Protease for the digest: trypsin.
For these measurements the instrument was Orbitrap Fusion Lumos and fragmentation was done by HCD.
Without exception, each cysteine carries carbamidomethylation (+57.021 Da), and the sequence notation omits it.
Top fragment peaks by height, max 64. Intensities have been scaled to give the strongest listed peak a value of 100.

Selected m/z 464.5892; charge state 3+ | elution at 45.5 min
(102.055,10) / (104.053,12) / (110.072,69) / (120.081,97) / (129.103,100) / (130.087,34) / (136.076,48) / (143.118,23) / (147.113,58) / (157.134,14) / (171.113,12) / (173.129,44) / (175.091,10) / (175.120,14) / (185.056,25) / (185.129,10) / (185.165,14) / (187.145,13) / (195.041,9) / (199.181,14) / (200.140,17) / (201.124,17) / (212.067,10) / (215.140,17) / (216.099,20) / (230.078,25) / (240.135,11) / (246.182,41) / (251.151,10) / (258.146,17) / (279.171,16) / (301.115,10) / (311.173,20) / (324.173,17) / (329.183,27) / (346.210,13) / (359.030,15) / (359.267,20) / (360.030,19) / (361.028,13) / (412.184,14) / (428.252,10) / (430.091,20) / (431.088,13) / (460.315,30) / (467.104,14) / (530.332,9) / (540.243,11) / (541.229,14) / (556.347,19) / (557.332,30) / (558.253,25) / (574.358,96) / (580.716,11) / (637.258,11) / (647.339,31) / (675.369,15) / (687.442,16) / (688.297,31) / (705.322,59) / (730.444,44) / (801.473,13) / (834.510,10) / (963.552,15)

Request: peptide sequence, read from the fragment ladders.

With m/z 464.5892 and charge 3+, the precursor has a neutral mass of 1390.746 Da.

Start at 19.018 (water plus a proton) and follow the y series from the C-terminus:
y1 147.113: +128.095 = K
y2 246.182: +99.069 = V
y3 359.267: +113.085 = L/I
y4 460.315: +101.048 = T
y5 574.358: +114.043 = N
y6 687.442: +113.084 = L/I
y7 834.510: +147.068 = F
y8 963.552: +129.042 = E
From the last y ion to the whole peptide (MH+): 428.20 = a gap, not read here

Start at 1.007 (a proton) and follow the b series from the N-terminus:
b2 230.078: +229.071 = possibly D + N (order not shown)
b3 301.115: +71.037 = A
b5 558.253: +257.138 = possibly E + K, or R + T (order not shown)
b6 705.322: +147.069 = F

Across the two ladders, b 301.115 to the complement of y 963.552: 128.09 = K

Sequence with mass gaps: [229.071 Da]AKEFLNTLVK. I and L are not distinguished.

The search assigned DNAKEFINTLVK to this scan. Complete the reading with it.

229.071 = DN (calculated 229.070)
Calculated mass 1390.746 Da; observed 1390.746 Da.

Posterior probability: 0.99
Peak assignments:
  102.055 imm E
  120.081 imm F
  129.103 y1-H2O
  130.087 y1-NH3
  147.113 y1
  187.145 internal TL-CO
  200.140 internal AK
  212.067 b2-H2O
  215.140 internal TL
  216.099 internal NT
  230.078 b2
  240.135 internal KE-H2O
  246.182 y2
  258.146 internal KE
  279.171 y5-NH3 2+
  301.115 b3
  311.173 internal AKE-H2O
  329.183 internal AKE
  359.267 y3
  412.184 b4-NH3
  428.252 internal NTLV
  460.315 y4
  540.243 b5-H2O
  541.229 b5-NH3
  556.347 y5-H2O
  557.332 y5-NH3
  558.253 b5
  574.358 y5
  687.442 y6
  688.297 b6-NH3
  705.322 b6
  834.510 y7
  963.552 y8